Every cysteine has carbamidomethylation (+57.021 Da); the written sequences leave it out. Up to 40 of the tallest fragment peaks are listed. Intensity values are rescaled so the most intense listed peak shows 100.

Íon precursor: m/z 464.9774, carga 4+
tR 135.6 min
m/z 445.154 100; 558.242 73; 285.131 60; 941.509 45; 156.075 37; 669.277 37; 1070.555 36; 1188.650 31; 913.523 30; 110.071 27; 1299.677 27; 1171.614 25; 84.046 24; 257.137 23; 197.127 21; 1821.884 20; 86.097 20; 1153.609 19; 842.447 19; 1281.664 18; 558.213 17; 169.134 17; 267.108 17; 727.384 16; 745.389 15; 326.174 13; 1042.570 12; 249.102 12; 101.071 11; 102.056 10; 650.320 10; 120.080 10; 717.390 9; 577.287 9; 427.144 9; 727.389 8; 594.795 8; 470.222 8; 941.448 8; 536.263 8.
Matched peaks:
- imm. E-H2O, 84.046
- imm. L/I, 86.097
- imm. Q, 101.071
- imm. E, 102.056
- imm. H, 110.071
- imm. F, 120.080
- y(1), 156.075
- a(2), 257.137
- y(2)-H2O, 267.108
- b(2), 285.131
- int PVE, 326.174
- y(3)-H2O, 427.144
- y(3), 445.154
- b(4), 470.222
- y(4), 558.242
- b(10)-H2O 2+, 577.287
- b(11) 2+, 650.320
- y(5)-NH3, 669.277
- a(6), 717.390
- b(6)-H2O, 727.384
- b(6), 745.389
- b(7), 842.447
- a(8), 913.523
- b(8), 941.509
- a(9), 1042.570
- b(9), 1070.555
- b(10)-H2O, 1153.609
- b(10), 1171.614
- b(11)-H2O, 1281.664
- b(11), 1299.677
Candidate sequences:
1. HFANKFPVETQICEH (99%)
Error: +7.0 ppm
Matched intensity: 84%
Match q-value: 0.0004
Organism: Xenopus laevis
Measured neutral mass: 1855.880 Da

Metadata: The biological source of the sample is Xenopus laevis. Digestion enzyme: trypsin.